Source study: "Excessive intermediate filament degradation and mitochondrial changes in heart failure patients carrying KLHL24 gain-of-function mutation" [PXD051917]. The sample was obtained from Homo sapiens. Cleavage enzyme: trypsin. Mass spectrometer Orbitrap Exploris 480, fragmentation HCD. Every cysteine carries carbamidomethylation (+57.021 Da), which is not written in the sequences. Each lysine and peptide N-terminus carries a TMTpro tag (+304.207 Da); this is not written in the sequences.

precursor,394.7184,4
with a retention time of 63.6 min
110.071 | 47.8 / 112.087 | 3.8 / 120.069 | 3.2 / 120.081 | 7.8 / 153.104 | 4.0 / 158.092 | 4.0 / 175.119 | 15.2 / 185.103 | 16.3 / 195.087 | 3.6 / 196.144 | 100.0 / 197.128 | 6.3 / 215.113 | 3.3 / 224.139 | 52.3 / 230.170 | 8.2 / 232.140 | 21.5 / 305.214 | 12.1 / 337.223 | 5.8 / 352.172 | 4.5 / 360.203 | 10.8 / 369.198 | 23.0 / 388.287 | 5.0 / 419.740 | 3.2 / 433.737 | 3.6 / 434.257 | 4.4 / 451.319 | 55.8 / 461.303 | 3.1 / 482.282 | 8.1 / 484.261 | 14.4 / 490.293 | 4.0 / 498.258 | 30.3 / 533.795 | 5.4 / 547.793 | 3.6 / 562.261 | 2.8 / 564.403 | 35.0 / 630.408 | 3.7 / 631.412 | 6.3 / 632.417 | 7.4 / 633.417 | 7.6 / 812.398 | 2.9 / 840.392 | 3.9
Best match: EERFEVLHGR (high)
Elemental formula: C63[13C]7H111N19[15N]2O20
Share of listed intensity explained: 40%
Bonds covered: 8 of 9
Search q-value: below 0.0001
Observed mass: 1574.844 Da
Residues whose order the peaks leave open: E2-R3
Marked peaks:
110.07  imm. H
112.09  imm. R-NH3
120.08  imm. F
158.09  y1-NH3
175.12  y1
185.10  y3++
215.11  y2-NH3
232.14  y2
305.21  whole tag
352.17  y3-NH3
360.20  b3++
369.20  y3
433.74  b4++
434.26  b1
482.28  y4
498.26  b5++
547.79  b6++
562.26  internal ERFE